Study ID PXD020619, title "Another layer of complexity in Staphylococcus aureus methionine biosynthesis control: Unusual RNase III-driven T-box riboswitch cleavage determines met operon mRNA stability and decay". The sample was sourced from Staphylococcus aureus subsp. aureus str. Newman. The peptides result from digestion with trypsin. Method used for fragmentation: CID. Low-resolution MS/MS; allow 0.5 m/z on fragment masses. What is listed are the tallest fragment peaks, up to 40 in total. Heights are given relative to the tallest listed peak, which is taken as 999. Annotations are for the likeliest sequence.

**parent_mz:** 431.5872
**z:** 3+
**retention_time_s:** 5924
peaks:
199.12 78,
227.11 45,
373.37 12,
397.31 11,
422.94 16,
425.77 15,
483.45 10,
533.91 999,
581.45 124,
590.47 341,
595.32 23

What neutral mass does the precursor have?
Result 1291.740 Da; calc: (m/z − 1.00728) × 3.

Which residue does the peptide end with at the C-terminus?
Residue: lysine (K).

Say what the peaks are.
533.91 y9++
590.47 y10++
227.11 b2
581.45 y10-H2O++
199.12 a2

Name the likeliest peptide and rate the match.
- LLTDAYKDLLK (confidence 99%)

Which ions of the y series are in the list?
y9 and y10.